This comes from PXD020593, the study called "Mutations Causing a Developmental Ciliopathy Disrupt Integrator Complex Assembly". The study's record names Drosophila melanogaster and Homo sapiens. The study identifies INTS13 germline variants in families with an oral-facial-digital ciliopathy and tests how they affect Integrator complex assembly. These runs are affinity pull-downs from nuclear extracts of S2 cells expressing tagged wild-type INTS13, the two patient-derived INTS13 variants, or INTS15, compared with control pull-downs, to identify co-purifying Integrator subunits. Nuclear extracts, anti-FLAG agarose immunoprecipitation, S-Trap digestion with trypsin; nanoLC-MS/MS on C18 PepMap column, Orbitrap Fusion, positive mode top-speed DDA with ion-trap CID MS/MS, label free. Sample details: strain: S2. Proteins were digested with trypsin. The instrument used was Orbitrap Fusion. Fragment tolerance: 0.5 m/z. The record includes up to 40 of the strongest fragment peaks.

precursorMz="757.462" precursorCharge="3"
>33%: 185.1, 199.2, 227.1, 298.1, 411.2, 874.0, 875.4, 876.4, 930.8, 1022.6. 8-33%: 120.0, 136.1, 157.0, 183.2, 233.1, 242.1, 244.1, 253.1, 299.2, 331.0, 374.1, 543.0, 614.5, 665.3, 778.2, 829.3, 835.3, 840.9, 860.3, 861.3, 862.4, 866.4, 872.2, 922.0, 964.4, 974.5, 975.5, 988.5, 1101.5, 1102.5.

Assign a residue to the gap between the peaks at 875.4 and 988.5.
Gap of 113.1 observed, consistent with residue mass 113.1 for leucine or isoleucine (L/I).

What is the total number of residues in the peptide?
Residue count: 19.

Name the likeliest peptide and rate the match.
  IIAILPYIKQEIPIMIVFR 0.99

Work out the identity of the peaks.
120.0 -> imm. F; 136.1 -> imm. Y; 157.0 -> y1-H2O; 199.2 -> a2; 227.1 -> b2; 298.1 -> b3; 411.2 -> b4; 665.3 -> y5; 874.0 -> y14²⁺; 875.4 -> y7; 876.4 -> y7 M+1; 930.8 -> y15²⁺; 988.5 -> y8; 1022.6 -> y17²⁺

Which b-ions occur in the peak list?
b2, b3 and b4.

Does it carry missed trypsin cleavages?
Missed cleavage count: 1; located after K9.

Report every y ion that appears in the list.
y5, y7, y8, y14, y15 and y17.